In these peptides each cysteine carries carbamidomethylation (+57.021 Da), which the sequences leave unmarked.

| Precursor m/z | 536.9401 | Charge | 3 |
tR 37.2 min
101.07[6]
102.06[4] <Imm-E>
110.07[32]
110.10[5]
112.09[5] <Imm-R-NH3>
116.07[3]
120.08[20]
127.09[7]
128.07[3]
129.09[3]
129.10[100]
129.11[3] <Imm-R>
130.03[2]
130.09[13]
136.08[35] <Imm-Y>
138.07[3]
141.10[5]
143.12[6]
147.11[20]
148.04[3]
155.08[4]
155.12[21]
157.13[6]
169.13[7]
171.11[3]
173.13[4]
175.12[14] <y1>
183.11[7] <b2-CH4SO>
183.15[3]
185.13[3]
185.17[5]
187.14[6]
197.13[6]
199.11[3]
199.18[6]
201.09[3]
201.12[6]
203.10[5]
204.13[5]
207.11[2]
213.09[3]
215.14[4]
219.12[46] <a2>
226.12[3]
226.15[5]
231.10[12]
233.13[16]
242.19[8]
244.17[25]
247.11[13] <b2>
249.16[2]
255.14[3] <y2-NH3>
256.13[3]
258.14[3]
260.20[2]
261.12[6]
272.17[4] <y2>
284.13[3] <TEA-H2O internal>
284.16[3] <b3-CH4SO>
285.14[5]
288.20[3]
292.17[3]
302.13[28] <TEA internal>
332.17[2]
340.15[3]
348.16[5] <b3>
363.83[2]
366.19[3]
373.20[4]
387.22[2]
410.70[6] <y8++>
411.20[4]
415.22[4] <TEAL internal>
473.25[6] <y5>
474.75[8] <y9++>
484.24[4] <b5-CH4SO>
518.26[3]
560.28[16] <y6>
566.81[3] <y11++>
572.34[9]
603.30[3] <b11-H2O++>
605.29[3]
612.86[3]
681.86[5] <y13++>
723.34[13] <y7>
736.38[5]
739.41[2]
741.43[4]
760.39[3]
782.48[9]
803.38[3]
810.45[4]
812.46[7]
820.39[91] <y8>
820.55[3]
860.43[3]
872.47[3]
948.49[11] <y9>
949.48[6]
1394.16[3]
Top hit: M(ox)VTEALKPYSSGGPR
Conf.: 99%
Matched intensity: 39%; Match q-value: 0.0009; Species: Homo sapiens; Measured neutral mass: 1607.798 Da; Termini: one end was not made by the enzyme; Residues the ladder does not order: M1-V2, A5-L6, S11-G13

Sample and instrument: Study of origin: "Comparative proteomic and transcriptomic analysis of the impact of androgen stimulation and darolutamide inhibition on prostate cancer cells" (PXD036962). Taxonomy: Homo sapiens. Protease: trypsin. The instrument was Q Exactive Plus, and the fragmentation method was HCD.